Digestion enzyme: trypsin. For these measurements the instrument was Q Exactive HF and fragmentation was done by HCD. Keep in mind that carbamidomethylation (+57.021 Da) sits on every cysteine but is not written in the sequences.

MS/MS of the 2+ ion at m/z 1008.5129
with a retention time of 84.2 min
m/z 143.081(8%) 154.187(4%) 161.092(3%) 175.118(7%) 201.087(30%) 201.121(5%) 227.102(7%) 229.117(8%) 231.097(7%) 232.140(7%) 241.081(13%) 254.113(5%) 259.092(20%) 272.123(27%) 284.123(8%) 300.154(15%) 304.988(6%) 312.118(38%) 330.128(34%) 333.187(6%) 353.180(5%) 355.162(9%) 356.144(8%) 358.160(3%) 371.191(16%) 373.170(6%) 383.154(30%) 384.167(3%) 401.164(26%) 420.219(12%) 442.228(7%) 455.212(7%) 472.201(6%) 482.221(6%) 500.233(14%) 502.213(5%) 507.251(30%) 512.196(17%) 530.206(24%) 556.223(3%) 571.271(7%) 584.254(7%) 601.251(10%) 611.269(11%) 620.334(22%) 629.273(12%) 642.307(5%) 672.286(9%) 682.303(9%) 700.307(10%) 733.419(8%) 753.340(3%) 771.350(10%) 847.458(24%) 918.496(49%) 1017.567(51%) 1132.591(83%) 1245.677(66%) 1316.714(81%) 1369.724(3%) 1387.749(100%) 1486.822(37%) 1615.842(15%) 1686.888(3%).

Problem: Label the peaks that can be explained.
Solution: y14 at 1387.749, y11 at 1132.591, y13 at 1316.714, y12 at 1245.677, y10 at 1017.567, y9 at 918.496, b3-H2O at 312.118, y15 at 1486.822, b3 at 330.128, b4-H2O at 383.154, internal EA at 201.087, y5 at 507.251, internal EAA at 272.123, b4 at 401.164, y8 at 847.458, b5 at 530.206, y6 at 620.334, b2 at 259.092, b5-H2O at 512.196, internal AAEV at 371.191, y16 at 1615.842, internal AEV at 300.154, b2-H2O at 241.081, y4 at 420.219, b6 at 629.273, b6-H2O at 611.269, b7 at 700.307, b8 at 771.350, b7-H2O at 682.303, y7 at 733.419, internal AA at 143.081, internal EV at 229.117, y1 at 175.118, a2 at 231.097, y2 at 232.140, y3 at 333.187, a4 at 373.170, internal EAA-H2O at 254.113, a5 at 502.213, internal IS at 201.121, y17 at 1686.888, b8-H2O at 753.340, y14-H2O at 1369.724

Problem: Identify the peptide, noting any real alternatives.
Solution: EEAAEVAALDVANIISSTGR, 99%

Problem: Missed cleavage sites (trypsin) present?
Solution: No missed cleavages.